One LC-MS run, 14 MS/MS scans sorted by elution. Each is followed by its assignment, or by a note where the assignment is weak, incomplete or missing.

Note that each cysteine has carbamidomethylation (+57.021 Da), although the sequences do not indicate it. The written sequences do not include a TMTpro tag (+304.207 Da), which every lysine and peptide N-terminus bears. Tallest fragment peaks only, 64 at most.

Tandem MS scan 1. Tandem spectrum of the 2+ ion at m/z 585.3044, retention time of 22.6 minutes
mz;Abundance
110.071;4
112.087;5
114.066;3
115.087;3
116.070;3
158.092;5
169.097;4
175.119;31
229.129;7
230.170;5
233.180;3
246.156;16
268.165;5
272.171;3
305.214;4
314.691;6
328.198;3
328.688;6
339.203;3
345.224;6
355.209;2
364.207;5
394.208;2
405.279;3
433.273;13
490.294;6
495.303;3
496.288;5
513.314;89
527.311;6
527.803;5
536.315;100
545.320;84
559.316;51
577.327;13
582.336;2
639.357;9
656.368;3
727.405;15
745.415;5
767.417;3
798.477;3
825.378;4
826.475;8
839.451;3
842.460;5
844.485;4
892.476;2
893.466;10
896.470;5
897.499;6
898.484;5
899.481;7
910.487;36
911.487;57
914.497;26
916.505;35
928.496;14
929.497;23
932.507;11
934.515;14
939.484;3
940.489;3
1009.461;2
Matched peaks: y1 175.12 | y2 246.16 | y3 345.22 | y5 513.31 | b1 433.27 | b2 490.29 | b5 825.38 | y1-17 158.09 | y2-17 229.13 | y3-17 328.20 | y5-17 496.29 | y6-98 582.34 | y7-98 639.36 | b3-98 559.32 | b4-98 656.37 | b5-98 727.41 | b6-98 826.48 | a1 405.28 | precursor-98(2+) 536.32 | internal-PA 169.10 | internal-PAV 268.17 | internal-PAVA 339.20 | imm R-17 112.09 | intact tag 305.21
Possible peptides: {"QGS(ph)PAVAR": "99%"}
Mods: phosphorylation on S3 | Elemental formula: C40[13C]7H82N13[15N]2O17P | Protein match: SH3 and PX domain-containing protein 2A (SH3PXD2A, Q5TCZ1) | Measured neutral mass: 1168.594 Da

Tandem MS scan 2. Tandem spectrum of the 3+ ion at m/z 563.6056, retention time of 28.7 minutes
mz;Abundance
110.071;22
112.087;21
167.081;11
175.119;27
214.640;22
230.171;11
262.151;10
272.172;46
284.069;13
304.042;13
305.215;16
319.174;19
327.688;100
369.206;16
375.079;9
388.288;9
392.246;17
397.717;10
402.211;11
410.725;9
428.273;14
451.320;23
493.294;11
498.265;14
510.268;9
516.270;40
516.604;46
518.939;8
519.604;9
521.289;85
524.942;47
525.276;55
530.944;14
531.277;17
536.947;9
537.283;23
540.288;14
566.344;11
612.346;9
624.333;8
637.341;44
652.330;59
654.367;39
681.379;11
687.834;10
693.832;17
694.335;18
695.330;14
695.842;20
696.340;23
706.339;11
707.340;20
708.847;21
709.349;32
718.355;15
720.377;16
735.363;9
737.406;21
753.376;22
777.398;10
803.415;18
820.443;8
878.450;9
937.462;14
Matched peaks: y1 175.12 | y2 272.17 | y3 428.27 | y3(2+) 214.64 | y5 654.37 | y5(2+) 327.69 | b1 392.25 | b2 521.29 | b3 652.33 | b4 753.38 | y4-17 540.29 | y5-17 637.34 | y5-17(2+) 319.17 | y6-98 737.41 | y6-98(2+) 369.21 | b4-18 735.36 | b6-98 937.46 | a2 493.29 | a3 624.33 | precursor-98(3+) 530.94 | imm R-17 112.09 | intact tag 305.22 | precursor-98(3+) isotope 531.28
Possible peptides: {"SEMTTT(ph)PERPR": "99%"}
Mods: phosphorylation on T6 | Elemental formula: C60[13C]7H115N18[15N]2O26PS | Protein match: Multifunctional protein CAD (CAD, P27708) | Measured neutral mass: 1687.795 Da

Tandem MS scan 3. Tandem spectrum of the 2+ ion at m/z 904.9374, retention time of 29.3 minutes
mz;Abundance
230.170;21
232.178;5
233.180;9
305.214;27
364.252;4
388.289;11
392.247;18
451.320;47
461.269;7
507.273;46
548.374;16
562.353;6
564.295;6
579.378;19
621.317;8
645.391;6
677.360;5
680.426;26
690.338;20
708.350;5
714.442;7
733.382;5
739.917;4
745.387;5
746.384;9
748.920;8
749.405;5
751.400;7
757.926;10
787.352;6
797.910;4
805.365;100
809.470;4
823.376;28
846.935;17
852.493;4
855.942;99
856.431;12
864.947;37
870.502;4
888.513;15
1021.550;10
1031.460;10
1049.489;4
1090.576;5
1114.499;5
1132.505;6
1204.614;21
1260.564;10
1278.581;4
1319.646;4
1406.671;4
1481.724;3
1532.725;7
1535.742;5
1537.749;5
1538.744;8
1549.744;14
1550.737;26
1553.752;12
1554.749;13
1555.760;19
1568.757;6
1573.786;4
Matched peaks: y1 451.32 | y2 579.38 | y3 680.43 | y4 809.47 | y6 1021.55 | b1 392.25 | b2 507.27 | b3 564.30 | b4 621.32 | y2-17 562.35 | y5-18 888.51 | y7-98 1090.58 | y9-98 1204.61 | y10-98 1319.65 | b5-98 690.34 | b6-98 805.37 | b8-98 1031.46 | b9-98 1132.51 | b10-98 1260.56 | a1 364.25 | precursor-98(2+) 855.94 | intact tag 305.21
Possible peptides: {"SDGGS(ph)DPETQK": "99%"}
Mods: phosphorylation on S5 | Elemental formula: C59[13C]14H120N15[15N]4O31P | Protein match: WW domain-binding protein 4 (WBP4, O75554) | Measured neutral mass: 1807.860 Da

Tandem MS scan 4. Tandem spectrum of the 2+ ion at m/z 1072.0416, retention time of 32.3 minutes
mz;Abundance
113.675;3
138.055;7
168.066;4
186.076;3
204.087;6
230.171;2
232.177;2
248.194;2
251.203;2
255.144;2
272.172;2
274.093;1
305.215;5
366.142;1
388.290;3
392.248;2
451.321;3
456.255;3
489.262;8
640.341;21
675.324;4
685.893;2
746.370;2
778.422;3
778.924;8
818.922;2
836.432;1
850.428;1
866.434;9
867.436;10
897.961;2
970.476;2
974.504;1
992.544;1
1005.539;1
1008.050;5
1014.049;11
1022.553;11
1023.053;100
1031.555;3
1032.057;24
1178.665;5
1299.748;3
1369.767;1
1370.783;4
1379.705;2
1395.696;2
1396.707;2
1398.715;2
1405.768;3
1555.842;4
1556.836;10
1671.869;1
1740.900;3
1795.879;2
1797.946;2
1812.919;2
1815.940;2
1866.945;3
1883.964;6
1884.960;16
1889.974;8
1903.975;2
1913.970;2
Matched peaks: y2 272.17 | y4 456.26 | y6 640.34 | y8 866.43 | y10 1369.77 | y12 1555.84 | y12(2+) 778.42 | y2-17 255.14 | b2-98 489.26 | b4-98 675.32 | b5-98 746.37 | b6-98 1178.67 | precursor-98(2+) 1022.55 | intact tag 305.22 | y12(2+) isotope 778.92 | y8 isotope 867.44 | precursor-98(2+) isotope 1023.05 | y12 isotope 1556.84
Possible peptides: {"S(ph)DGEAKPEPSPSPR picked at isotope +1": "99%"}
Mods: phosphorylation on S1 | Elemental formula: C76[13C]14H147N20[15N]4O33P | Protein match: DNA (cytosine-5)-methyltransferase 1 (DNMT1, P26358) | Measured neutral mass: 2142.069 Da (M+1 peak)

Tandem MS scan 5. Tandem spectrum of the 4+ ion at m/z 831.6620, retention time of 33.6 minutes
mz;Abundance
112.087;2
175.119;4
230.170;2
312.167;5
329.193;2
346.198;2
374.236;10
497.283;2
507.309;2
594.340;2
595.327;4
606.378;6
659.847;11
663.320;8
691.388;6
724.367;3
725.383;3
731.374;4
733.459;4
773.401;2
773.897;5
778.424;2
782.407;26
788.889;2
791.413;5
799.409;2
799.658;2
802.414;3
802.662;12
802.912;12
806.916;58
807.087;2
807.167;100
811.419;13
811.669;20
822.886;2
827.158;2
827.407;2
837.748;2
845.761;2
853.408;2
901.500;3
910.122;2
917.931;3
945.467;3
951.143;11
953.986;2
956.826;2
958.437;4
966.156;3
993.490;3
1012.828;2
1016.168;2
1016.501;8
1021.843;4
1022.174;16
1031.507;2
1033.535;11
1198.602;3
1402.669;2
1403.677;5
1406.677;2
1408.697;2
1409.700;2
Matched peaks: y1 175.12 | y3 329.19 | y5 497.28 | y6 594.34 | y7 691.39 | y7(2+) 346.20 | y8 778.42 | y11 1033.54 | y12(2+) 595.33 | y13(2+) 659.85 | y14(2+) 724.37 | y15(2+) 788.89 | y16(2+) 853.41 | y17(2+) 917.93 | y19(2+) 1198.60 | y19(3+) 799.41 | y20(3+) 837.75 | y23(3+) 951.14 | y3-17 312.17 | b11-98(2+) 953.99 | precursor-98(4+) 806.92 | precursor-17(4+) 827.16 | imm R-17 112.09 | precursor-98(4+) isotope 807.17 | precursor-17(4+) isotope 827.41
Possible peptides: {"S(ph)PSRDKEEEEEERPGTSPPPAPGR picked at isotope +1": "95%"}
Mods: phosphorylation on S1 | Elemental formula: C124[13C]14H223N36[15N]4O52P | Protein match: Very large A-kinase anchor protein (CRYBG3, Q68DQ2) | Measured neutral mass: 3322.619 Da (M+1 peak)

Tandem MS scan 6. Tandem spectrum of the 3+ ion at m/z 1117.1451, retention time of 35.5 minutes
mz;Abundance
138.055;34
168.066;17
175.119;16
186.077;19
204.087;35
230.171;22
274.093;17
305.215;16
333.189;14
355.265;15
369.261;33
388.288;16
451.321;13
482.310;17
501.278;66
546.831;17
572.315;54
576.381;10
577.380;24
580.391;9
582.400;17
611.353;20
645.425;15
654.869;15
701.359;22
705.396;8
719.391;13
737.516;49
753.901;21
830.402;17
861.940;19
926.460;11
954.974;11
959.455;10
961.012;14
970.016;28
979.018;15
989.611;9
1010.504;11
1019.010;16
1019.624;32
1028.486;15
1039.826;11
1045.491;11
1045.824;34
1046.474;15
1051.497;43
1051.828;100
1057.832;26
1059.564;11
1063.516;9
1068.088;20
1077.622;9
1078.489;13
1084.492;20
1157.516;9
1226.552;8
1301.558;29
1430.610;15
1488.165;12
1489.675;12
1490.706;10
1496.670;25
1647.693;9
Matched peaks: y1 175.12 | y3 333.19 | y5 501.28 | y6 572.32 | y7 701.36 | y8 830.40 | y10 1046.47 | b1 737.52 | b1(2+) 369.26 | b3(2+) 482.31 | b4(2+) 546.83 | b5(2+) 611.35 | b6(2+) 654.87 | b7(2+) 719.39 | y11-18 1157.52 | y13-98 1301.56 | y14-98 1430.61 | b8-98(2+) 753.90 | b10-98(2+) 861.94 | b11-98(2+) 926.46 | b12-98(2+) 954.97 | intact tag 305.22
Possible peptides: {"KPEEESES(ph)SEEGS(ph)ESEEEAPAGTR picked at isotope +1": "80%", "KPEEESES(ph)SEEGSES(ph)EEEAPAGTR picked at isotope +1": "10%", "KPEEESESS(ph)EEGS(ph)ESEEEAPAGTR picked at isotope +1": "5%"}
Protein match: Treacle protein (TCOF1, Q13428) | Measured neutral mass: 3348.413 Da (M+1 peak)

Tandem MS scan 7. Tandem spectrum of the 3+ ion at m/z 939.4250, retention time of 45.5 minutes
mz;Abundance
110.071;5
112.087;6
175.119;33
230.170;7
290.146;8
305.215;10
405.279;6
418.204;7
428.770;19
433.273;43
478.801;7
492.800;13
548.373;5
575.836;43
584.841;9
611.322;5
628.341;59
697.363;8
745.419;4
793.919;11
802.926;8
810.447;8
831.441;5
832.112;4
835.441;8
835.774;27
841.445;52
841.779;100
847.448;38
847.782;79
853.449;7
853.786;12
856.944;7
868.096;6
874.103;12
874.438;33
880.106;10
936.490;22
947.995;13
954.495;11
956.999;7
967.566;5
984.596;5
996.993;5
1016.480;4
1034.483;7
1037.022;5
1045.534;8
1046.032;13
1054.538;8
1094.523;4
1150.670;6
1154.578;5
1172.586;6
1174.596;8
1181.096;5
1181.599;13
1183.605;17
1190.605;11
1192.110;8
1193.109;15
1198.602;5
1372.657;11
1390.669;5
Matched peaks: y1 175.12 | y2 290.15 | y3 418.20 | y5 628.34 | b1 433.27 | b5(2+) 428.77 | b6 984.60 | b6(2+) 492.80 | y6-98 697.36 | y7-98 810.45 | b6-17 967.57 | b8-98 1150.67 | b8-98(2+) 575.84 | b12-98(2+) 793.92 | a1 405.28 | imm H 110.07 | imm R-17 112.09 | intact tag 305.22
Possible peptides: {"QPGLRQPS(ph)PSHDGS(ph)LS(ph)PLQDR": "70%", "QPGLRQPSPS(ph)HDGS(ph)LS(ph)PLQDR": "10%", "QPGLRQPS(ph)PS(ph)HDGSLS(ph)PLQDR": "5%"}
Protein match: Protein phosphatase 1 regulatory subunit 14A (PPP1R14A, Q96A00) | Measured neutral mass: 2815.253 Da

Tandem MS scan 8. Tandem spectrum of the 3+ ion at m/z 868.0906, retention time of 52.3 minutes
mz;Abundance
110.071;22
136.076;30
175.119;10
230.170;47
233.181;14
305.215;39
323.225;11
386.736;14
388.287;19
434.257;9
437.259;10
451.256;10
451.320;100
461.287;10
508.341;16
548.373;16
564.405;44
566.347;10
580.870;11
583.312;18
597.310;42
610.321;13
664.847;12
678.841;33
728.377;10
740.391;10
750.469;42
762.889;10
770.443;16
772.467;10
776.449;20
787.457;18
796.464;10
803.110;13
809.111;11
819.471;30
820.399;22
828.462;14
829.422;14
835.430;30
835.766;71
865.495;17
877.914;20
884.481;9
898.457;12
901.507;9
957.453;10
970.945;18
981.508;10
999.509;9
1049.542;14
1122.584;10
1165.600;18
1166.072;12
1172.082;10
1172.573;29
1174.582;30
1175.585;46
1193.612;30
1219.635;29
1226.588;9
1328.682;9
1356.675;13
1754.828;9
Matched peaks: y1 451.32 | y2 564.41 | y4 750.47 | y5 865.50 | b4 772.47 | b4(2+) 386.74 | b5 901.51 | b5(2+) 451.26 | b7 1193.61 | b7(2+) 597.31 | b8 1356.68 | b8(2+) 678.84 | b9(2+) 728.38 | y7-98 1049.54 | b5-17 884.48 | b10-98(2+) 762.89 | b11-98(2+) 820.40 | b12-98 1754.83 | b12-98(2+) 877.91 | b14-98(2+) 970.95 | a8 1328.68 | precursor-98(3+) 835.43 | imm Y 136.08 | intact tag 305.22 | precursor-98(3+) isotope 835.77
Possible peptides: {"PVRDEYEYVS(ph)DDGELK": "99%"}
Mods: phosphorylation on S10 | Elemental formula: C99[13C]14H175N22[15N]4O41P | Protein match: Lysine-specific demethylase PHF2 (PHF2, O75151) | Measured neutral mass: 2601.250 Da

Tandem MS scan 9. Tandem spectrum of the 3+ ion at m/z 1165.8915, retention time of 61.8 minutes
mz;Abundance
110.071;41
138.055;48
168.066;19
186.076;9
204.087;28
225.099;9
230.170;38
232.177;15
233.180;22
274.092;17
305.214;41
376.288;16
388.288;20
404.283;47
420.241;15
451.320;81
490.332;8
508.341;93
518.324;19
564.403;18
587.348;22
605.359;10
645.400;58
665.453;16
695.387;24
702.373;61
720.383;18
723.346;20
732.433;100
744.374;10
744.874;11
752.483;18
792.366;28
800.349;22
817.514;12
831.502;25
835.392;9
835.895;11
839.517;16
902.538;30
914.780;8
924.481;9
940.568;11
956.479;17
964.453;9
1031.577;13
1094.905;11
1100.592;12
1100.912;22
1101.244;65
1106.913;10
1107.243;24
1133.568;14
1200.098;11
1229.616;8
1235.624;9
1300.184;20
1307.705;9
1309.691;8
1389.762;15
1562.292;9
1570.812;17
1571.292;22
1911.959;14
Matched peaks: y1 451.32 | y2 508.34 | y3 645.40 | y4 732.43 | y5 831.50 | y6 902.54 | y7 1031.58 | b1 404.28 | b2 518.32 | b3 605.36 | b4 720.38 | b3-18 587.35 | b4-18 702.37 | b8-18(2+) 744.37 | a1 376.29 | a2 490.33 | internal-SH 225.10 | imm H 110.07 | intact tag 305.21 | b8-18(2+) isotope 744.87
Possible peptides: {"VNSN(deam)GKES(ph)PGS(ph)SEFFQEAVSHGK": "90%"}
Mods: deamidation on N4, phosphorylation on S8 and phosphorylation on S11 | Elemental formula: C127[13C]21H232N32[15N]6O54P2 | Protein match: Mesoderm induction early response protein 1 (MIER1, Q8N108) | Measured neutral mass: 3494.653 Da

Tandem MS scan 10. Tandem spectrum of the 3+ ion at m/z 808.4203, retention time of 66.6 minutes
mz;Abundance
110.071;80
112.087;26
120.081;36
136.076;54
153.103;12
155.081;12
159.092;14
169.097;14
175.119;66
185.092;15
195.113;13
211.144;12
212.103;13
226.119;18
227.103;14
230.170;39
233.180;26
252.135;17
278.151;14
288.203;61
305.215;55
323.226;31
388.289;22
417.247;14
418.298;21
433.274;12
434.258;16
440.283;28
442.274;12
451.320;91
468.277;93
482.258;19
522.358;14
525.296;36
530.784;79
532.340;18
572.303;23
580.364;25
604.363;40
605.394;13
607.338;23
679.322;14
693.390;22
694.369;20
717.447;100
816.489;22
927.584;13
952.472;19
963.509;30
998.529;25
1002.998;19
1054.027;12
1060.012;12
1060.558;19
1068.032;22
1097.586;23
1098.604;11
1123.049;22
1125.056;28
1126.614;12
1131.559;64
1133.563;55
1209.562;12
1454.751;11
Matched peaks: y1 175.12 | y2 288.20 | y3 417.25 | b3 607.34 | b4 694.37 | b8 1209.56 | b16(2+) 1068.03 | y8-17 998.53 | y9-17 1097.59 | y12-17 1454.75 | imm R-17 112.09 | intact tag 305.22
Possible peptides: {"NTSSEQEEVVEALREEIR picked at isotope +1": "90%"}
Mods: only the fixed ones | Elemental formula: C94[13C]7H169N27[15N]2O39 | Protein match: Mitogen-activated protein kinase kinase kinase 1 (MAP3K1, Q13233) | Measured neutral mass: 2422.239 Da (M+1 peak)

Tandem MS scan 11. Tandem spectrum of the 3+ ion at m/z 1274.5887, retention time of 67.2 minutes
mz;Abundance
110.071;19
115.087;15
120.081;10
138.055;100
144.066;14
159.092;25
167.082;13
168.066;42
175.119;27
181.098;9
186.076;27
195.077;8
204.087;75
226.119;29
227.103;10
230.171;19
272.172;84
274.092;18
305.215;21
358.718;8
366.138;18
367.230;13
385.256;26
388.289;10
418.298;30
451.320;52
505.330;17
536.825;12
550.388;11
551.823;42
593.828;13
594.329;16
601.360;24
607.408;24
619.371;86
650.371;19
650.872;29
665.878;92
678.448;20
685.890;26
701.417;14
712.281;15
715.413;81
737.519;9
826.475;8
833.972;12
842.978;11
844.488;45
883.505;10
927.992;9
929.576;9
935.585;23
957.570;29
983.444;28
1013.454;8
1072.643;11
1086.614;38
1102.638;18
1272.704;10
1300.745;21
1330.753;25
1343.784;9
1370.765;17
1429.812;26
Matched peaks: y1 175.12 | y3 385.26 | y5 712.28 | b1 737.52 | b4 1102.64 | b4(2+) 551.82 | b5(2+) 601.36 | b6 1330.75 | b6(2+) 665.88 | b7 1429.81 | b7(2+) 715.41 | b10-98(2+) 833.97 | b11-98(2+) 883.51 | imm F 120.08 | intact tag 305.22
Possible peptides: {"KYSDVEVPAS(ph)VTGYSFASDGDSGTCS(ph)PLR picked at isotope +1": "15%", "KYSDVEVPAS(ph)VTGYSFAS(ph)DGDSGTCSPLR picked at isotope +1": "10%", "KYSDVEVPAS(ph)VTGYS(ph)FASDGDSGTCSPLR picked at isotope +1": "10%", "KYSDVEVPASVTGYSFASDGDS(ph)GTCS(ph)PLR picked at isotope +1": "5%", "other": "60%"}
Measured neutral mass: 3820.744 Da (M+1 peak)

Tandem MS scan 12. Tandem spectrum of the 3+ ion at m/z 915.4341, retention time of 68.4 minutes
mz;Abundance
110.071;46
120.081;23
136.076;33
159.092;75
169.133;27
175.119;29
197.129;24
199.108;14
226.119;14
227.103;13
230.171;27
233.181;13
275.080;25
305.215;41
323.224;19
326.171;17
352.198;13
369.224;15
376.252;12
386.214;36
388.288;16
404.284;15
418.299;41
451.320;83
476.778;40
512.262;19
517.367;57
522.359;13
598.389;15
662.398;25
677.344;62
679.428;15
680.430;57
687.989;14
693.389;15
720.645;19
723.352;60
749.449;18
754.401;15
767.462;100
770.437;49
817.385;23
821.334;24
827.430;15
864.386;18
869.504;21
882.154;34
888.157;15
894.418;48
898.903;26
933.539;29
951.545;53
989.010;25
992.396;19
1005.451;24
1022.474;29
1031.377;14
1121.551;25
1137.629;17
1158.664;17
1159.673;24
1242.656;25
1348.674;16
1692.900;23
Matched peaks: y1 175.12 | y3 386.21 | y7 821.33 | y9 992.40 | b1 418.30 | b2 517.37 | b3 680.43 | b4 767.46 | b6 951.55 | b7 1137.63 | y5-98 512.26 | y7-98 723.35 | y9-98 894.42 | y10-98 1022.47 | y11-98 1121.55 | y14-98 1348.67 | b4-18 749.45 | b6-18 933.54 | internal-CGG 275.08 | imm Y 136.08 | imm W 159.09 | intact tag 305.22
Possible peptides: {"LVYSPSWCGGLVQGNPNGS(ph)PNR picked at isotope +1": "99%"}
Mods: phosphorylation on S19 | Elemental formula: C110[13C]7H181N32[15N]2O38PS | Protein match: Inactive serine/threonine-protein kinase TEX14 (TEX14, Q8IWB6) | Measured neutral mass: 2743.280 Da (M+1 peak)

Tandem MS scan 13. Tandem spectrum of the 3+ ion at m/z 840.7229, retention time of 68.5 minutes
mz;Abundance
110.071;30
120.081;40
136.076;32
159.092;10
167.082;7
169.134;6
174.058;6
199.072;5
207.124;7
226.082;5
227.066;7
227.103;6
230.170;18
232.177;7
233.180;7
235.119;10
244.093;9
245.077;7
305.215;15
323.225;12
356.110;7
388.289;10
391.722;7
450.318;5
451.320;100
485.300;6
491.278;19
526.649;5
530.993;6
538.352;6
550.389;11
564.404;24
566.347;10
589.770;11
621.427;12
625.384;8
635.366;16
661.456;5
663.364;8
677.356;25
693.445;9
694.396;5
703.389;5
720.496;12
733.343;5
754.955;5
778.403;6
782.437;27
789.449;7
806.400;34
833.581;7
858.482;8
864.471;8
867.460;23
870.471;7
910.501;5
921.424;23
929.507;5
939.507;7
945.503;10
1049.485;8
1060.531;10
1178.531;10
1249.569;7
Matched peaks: y1 451.32 | y2 566.35 | y3 733.34 | b2 491.28 | b3 677.36 | b4 806.40 | b5 921.42 | b6 1049.49 | b7 1178.53 | b8 1249.57 | y3-98 635.37 | y4-98 782.44 | y4-98(2+) 391.72 | y5-98 945.50 | y6-98 1060.53 | a4 778.40 | internal-ED-18 227.07 | internal-DQ 244.09 | internal-ED 245.08 | imm F 120.08 | imm Y 136.08 | imm W 159.09 | intact tag 305.22
Possible peptides: {"GEWEDQEALDYFS(ph)DK": "99%"}
Mods: phosphorylation on S13 | Elemental formula: C97[13C]14H161N20[15N]4O40P | Protein match: Bcl-2-associated transcription factor 1 (BCLAF1, Q9NYF8) | Measured neutral mass: 2519.147 Da

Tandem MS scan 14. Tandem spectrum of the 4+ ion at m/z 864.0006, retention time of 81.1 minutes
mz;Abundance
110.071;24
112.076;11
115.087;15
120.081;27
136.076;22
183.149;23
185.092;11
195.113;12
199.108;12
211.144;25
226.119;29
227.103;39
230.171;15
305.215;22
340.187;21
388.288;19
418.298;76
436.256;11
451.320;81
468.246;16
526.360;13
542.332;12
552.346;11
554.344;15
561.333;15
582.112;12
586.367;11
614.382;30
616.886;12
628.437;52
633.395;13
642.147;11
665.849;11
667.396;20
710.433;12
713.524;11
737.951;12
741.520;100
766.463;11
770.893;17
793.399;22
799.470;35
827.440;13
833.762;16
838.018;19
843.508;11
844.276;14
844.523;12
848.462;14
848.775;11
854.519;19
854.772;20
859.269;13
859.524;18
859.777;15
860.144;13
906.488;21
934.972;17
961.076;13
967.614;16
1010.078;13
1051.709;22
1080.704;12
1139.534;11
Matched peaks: y1 451.32 | y4 1051.71 | y4(2+) 526.36 | y9(2+) 848.46 | y12(2+) 1010.08 | b1 418.30 | b3 628.44 | b4 741.52 | b6 967.61 | b7 1080.70 | y9-98(2+) 799.47 | y12-98(2+) 961.08 | a4 713.52 | internal-LPE 340.19 | internal-PELQ 468.25 | imm H 110.07 | intact tag 305.22
Possible peptides: {"LPLLPELQPQ(deam)PLLPQHDS(ph)PAKK": "35%", "LPLLPELQPQPLLPQHDS(ph)PAKK picked at isotope +1": "25%", "LPLLPELQ(deam)PQPLLPQHDS(ph)PAKK": "25%"}
Protein match: Pantothenate kinase 1 (PANK1, Q8TE04) | Measured neutral mass: 3451.973 Da

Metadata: Species of origin: Homo sapiens. CSK lysis, reduction/alkylation, LysC/trypsin digestion, TMTpro 16plex labelling, pooling, high pH reversed-phase fractionation, Fe-NTA phosphopeptide enrichment; nanoLC on Aurora C18, 100 min gradient, Orbitrap Exploris 480 turboTMTpro, HCD. Conditions of this sample: strain: HEC-50B; material: cells; time: 12 days culture; extract: phosphopeptides (Fe-NTA enrichment); mixed conditions: wild type and MAPK14 knockout, 2D monolayer and 3D spheroid; fraction: 4. The proteins had been digested by trypsin. Acquisition: HCD on Orbitrap Exploris 480.